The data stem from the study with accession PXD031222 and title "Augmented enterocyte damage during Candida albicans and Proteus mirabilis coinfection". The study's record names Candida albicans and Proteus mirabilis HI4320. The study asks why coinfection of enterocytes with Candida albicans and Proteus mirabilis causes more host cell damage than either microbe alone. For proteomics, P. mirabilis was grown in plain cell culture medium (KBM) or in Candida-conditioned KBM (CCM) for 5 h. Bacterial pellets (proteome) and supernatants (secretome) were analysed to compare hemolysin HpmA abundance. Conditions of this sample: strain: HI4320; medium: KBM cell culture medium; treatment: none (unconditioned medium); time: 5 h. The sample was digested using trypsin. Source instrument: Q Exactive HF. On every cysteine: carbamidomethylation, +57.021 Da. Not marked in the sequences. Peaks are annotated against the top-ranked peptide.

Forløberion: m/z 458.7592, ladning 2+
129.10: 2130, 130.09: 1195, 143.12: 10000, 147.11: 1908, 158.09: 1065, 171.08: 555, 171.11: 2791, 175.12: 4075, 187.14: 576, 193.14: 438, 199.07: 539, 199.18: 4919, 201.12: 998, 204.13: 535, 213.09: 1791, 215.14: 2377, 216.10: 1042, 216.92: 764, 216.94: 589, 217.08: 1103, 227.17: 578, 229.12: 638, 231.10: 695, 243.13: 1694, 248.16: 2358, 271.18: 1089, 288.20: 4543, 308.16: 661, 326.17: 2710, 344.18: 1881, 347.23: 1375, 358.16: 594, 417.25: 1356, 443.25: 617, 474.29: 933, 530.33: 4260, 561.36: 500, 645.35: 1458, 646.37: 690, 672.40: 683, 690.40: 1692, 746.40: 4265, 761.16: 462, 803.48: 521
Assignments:
- 143.12: a2
- 158.09: y1-NH3
- 171.11: b2
- 175.12: y1
- 199.07: int. TD-H2O
- 201.12: int. VT
- 215.14: int. IE-CO
- 217.08: int. TD
- 229.12: int. DI
- 243.13: int. IE
- 271.18: y2-NH3
- 288.20: y2
- 358.16: int. DIE
- 417.25: y3
- 530.33: y4
- 645.35: y5
- 746.40: y6
Candidate: AVTDIELR (prob. 99%)
Monoisotopic mass: 915.5025 Da; Matched intensity: 57%; Backbone bonds with an ion: 6 of 7; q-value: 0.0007; Protein: Ribonuclease E (rne, B4ETC0); Location: 458-465; Organism: Proteus mirabilis; Measured neutral mass: 915.504 Da; Residues the ladder does not order: A1-V2
Likely interfering peptide: LIETIVTK (2+), giving y1 147.11, b2 227.17, y2 248.16, y3 347.23, y5 561.36, y6 690.40, y7 803.48